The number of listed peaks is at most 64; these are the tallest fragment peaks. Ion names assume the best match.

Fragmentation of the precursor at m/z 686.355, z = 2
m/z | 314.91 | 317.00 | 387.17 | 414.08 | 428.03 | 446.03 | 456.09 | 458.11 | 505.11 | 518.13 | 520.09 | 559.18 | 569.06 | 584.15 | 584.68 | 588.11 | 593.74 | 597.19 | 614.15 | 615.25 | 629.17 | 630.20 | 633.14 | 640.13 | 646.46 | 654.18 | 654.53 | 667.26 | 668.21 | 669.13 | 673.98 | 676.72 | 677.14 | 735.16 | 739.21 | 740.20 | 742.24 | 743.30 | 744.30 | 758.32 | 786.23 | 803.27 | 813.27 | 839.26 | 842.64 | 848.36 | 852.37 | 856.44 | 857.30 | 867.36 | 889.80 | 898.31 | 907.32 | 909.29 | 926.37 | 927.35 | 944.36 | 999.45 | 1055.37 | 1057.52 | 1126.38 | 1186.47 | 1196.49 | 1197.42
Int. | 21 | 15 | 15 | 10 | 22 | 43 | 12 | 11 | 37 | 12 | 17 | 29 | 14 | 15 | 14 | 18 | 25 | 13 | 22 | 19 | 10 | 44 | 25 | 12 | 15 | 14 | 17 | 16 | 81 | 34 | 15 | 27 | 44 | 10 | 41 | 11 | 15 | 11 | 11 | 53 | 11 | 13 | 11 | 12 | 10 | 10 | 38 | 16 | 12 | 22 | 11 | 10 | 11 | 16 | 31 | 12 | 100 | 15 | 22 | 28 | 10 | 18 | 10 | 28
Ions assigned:
mz,ion
317.00,y3
446.03,y4
559.18,y5
630.20,y6
758.32,y7
944.36,y8
1057.52,y9
1186.47,y10
593.74,y10(2+)
629.17,y11(2+)
314.91,b3
428.03,b4
614.15,b5
742.24,b6
813.27,b7
926.37,b8
1055.37,b9
1126.38,b10
1197.42,b11
597.19,b5-NH3
909.29,b8-NH3
677.14,prec-H2O(2+)
Suggested sequence: NAELWQALEAAR
Estimated probability: 0.99
PTMs: none
Elemental formula: C60H94N18O19
Theoretical neutral mass: 1370.6943 Da
Intensity explained: 45%
Bond coverage: 11 of 11
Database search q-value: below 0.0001

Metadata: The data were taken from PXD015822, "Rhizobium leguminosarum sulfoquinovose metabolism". Sampled organism(s): Rhizobium cf. leguminosarum. Recorded for this sample: material: whole cell lysate; treatment: sulfoquinovose. The peptides result from digestion with trypsin. The instrument in this experiment was LTQ Orbitrap Elite; ions were fragmented by CID. The fragment scans are low resolution (about ±0.5 m/z).